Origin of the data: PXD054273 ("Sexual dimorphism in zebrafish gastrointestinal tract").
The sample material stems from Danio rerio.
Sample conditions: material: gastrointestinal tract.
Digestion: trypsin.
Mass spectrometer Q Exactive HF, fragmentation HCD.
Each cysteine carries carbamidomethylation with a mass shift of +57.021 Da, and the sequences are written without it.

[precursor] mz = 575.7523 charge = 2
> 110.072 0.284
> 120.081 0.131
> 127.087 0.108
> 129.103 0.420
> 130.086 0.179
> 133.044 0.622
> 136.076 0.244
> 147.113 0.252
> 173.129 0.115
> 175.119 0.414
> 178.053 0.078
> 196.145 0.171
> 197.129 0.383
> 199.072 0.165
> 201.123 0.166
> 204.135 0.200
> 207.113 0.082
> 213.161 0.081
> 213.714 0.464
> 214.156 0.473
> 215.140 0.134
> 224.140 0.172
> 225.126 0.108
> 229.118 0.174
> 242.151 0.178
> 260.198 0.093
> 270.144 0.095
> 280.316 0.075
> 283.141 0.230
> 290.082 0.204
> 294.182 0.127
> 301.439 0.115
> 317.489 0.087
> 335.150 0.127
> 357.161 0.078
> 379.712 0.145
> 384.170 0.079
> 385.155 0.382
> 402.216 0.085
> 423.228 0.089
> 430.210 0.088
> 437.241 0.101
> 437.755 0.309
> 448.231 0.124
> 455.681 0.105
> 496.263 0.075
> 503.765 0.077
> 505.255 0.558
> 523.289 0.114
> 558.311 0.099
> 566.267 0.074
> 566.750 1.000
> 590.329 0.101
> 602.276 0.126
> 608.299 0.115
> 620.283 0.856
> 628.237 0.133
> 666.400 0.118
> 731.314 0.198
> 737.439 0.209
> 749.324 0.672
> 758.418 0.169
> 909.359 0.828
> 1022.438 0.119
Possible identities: {"QLCEN[Deamidated]GLCR": 0.99}
Mods: deamidation on N5 | Molecular formula: C44H75N15O17S2 | Theoretical neutral mass: 1149.4907 Da | Mass error: -0.5 ppm | Intensity explained: 51% | Bond coverage: 8 of 8 | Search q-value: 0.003
Explained peaks:
> 110.072 0.284 "n/a"
> 120.081 0.131 "n/a"
> 127.087 0.108 "n/a"
> 129.103 0.420 "n/a"
> 130.086 0.179 "n/a"
> 133.044 0.622 "imm(C(cam))"
> 136.076 0.244 "n/a"
> 147.113 0.252 "n/a"
> 173.129 0.115 "n/a"
> 175.119 0.414 "y1"
> 178.053 0.078 "n/a"
> 196.145 0.171 "n/a"
> 197.129 0.383 "n/a"
> 199.072 0.165 "n/a"
> 201.123 0.166 "n/a"
> 204.135 0.200 "n/a"
> 207.113 0.082 "n/a"
> 213.161 0.081 "n/a"
> 213.714 0.464 "n/a"
> 214.156 0.473 "a2"
> 215.140 0.134 "n/a"
> 224.140 0.172 "b2-H2O"
> 225.126 0.108 "b2-NH3"
> 229.118 0.174 "n/a"
> 242.151 0.178 "b2"
> 260.198 0.093 "n/a"
> 270.144 0.095 "n/a"
> 280.316 0.075 "n/a"
> 283.141 0.230 "n/a"
> 290.082 0.204 "internal-CE"
> 294.182 0.127 "n/a"
> 301.439 0.115 "n/a"
> 317.489 0.087 "n/a"
> 335.150 0.127 "y2"
> 357.161 0.078 "n/a"
> 379.712 0.145 "n/a"
> 384.170 0.079 "b3-H2O"
> 385.155 0.382 "b3-NH3"
> 402.216 0.085 "n/a"
> 423.228 0.089 "n/a"
> 430.210 0.088 "n/a"
> 437.241 0.101 "n/a"
> 437.755 0.309 "n/a"
> 448.231 0.124 "y3"
> 455.681 0.105 "n/a"
> 496.263 0.075 "n/a"
> 503.765 0.077 "n/a"
> 505.255 0.558 "y4"
> 523.289 0.114 "n/a"
> 558.311 0.099 "n/a"
> 566.267 0.074 "n/a"
> 566.750 1.000 "precursor-H2O++"
> 590.329 0.101 "n/a"
> 602.276 0.126 "n/a"
> 608.299 0.115 "n/a"
> 620.283 0.856 "y5"
> 628.237 0.133 "b5-H2O"
> 666.400 0.118 "n/a"
> 731.314 0.198 "y6-H2O"
> 737.439 0.209 "n/a"
> 749.324 0.672 "y6"
> 758.418 0.169 "n/a"
> 909.359 0.828 "y7"
> 1022.438 0.119 "y8"